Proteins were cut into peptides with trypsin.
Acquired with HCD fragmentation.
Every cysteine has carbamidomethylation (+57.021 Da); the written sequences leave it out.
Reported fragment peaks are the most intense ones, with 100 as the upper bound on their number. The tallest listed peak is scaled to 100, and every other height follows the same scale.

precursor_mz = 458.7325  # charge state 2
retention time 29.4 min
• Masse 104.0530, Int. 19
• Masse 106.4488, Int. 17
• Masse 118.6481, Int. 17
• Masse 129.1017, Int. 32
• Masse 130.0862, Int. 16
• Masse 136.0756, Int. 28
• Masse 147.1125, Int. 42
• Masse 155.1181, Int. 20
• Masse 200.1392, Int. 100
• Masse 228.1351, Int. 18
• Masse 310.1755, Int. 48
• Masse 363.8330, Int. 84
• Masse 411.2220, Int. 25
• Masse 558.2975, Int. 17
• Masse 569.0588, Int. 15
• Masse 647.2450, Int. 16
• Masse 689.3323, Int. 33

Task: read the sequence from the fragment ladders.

At charge 2+, a precursor m/z of 458.7325 gives a neutral mass of 915.450 Da.

y ladder from the C-terminus, baseline water + proton = 19.018:
y1 147.1125: +128.0947 = K
y2 310.1755: +163.0630 = Y
y3 411.2220: +101.0465 = T
y4 558.2975: +147.0755 = F
y5 689.3323: +131.0348 = M
The last y ion falls 227.13 short of MH+, which corresponds to perhaps A + R, or L/I + N, or Q + V (order unknown)

Combined: {227.13}MFTYK. These steps give only the mass of each gap.

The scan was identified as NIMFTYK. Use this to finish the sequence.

227.13 = NI (calculated 227.127)
The peptide's calculated mass is 915.452 Da.

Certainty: 99%
Ion assignments: 104.0530 (imm(M)); 129.1017 (y1-H2O); 130.0862 (y1-NH3); 136.0756 (imm(Y)); 147.1125 (y1); 200.1392 (a2); 228.1351 (b2); 310.1755 (y2); 411.2220 (y3); 558.2975 (y4); 689.3323 (y5)